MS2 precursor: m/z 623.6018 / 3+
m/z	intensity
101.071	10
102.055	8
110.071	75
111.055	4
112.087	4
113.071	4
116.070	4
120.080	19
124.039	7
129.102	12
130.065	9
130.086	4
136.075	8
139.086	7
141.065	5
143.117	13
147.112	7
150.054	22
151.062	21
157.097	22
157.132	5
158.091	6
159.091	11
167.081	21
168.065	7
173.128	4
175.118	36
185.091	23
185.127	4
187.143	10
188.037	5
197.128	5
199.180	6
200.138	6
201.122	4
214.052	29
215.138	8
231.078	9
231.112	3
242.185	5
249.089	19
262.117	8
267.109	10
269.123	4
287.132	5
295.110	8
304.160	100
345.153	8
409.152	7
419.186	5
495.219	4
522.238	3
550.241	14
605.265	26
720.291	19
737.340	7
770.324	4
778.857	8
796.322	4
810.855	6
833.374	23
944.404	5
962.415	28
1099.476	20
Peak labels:
175.118: y1 +R
304.160: y2 +E
419.186: y3 +D
605.265: y4 +W
720.291: y5 +D
833.374: y6 +L
962.415: y7 +E
1099.476: y8 +H
550.241: y8^2
737.340: y11^2 +FNI
810.855: y12^2 +M(ox)
249.089: b2 +TM(ox)
770.324: b6
158.091: y1-17
287.132: y2-17
944.404: y7-18
778.857: y12-64^2
185.091: b2-64
231.078: b2-18
262.117: int. FN
267.109: int. HE
295.110: int. M(ox)F
409.152: int. M(ox)FN
495.219: int. HELD
522.238: int. M(ox)FNI
102.055: immonium E
110.071: immonium H
112.087: immonium R-17
120.080: immonium F
159.091: immonium W
Possible identities:
1. TM(ox)M(ox)FNIHELDWDER (99%)
Modifications: oxidation on M2 and oxidation on M3
Formula: C80H117N21O27S2
Calculated mass: 1867.7869 Da
Matched intensity: 64%
Observed mass: 1867.784 Da
Residues the ladder does not order: T1-M2, F4-I6

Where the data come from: The protease used was trypsin. Instrument and fragmentation method: Q Exactive HF, HCD.